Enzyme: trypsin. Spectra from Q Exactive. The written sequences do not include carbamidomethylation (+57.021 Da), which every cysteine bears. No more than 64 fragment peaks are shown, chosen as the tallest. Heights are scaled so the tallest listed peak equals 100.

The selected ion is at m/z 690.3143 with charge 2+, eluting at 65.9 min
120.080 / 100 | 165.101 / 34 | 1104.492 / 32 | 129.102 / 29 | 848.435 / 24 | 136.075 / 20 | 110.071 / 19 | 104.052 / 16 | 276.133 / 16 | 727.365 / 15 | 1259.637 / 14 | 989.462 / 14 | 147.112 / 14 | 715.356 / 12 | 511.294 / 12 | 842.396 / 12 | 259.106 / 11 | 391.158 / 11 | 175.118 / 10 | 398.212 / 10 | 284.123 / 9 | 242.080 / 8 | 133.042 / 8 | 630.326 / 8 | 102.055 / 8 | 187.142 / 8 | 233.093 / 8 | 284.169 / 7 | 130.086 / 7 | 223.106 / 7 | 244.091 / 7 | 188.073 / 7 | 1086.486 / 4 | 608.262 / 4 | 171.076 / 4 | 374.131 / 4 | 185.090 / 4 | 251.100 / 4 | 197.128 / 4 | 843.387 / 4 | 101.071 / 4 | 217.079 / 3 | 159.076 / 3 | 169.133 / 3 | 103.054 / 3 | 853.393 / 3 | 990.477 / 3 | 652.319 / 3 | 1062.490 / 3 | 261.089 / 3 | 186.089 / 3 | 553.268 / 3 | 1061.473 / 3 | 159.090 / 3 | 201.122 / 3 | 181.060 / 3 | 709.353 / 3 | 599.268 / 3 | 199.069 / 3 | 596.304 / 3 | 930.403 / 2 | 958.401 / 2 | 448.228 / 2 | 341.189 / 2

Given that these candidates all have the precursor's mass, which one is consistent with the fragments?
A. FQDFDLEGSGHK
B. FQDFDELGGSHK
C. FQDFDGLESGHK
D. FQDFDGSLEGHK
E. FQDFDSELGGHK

E, i.e. FQDFDSELGGHK. Number of matched b and y ions: 9 for A, 8 for B, 9 for C, 9 for D and 11 for E.

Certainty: 0.99
Ions assigned: 101.07: Imm-Q; 102.06: Imm-E; 110.07: Imm-H; 120.08: Imm-F; 129.10: y1-H2O; 130.09: y1-NH3; 147.11: y1; 199.07: int. SE-H2O; 217.08: int. SE; 244.09: int. QD; 259.11: b2-NH3; 276.13: b2; 284.17: y2; 341.19: y3; 374.13: b3-NH3; 391.16: b3; 398.21: y4; 511.29: y5; 709.35: y7-H2O; 727.37: y7; 842.40: y8; 989.46: y9; 1086.49: y10-H2O; 1104.49: y10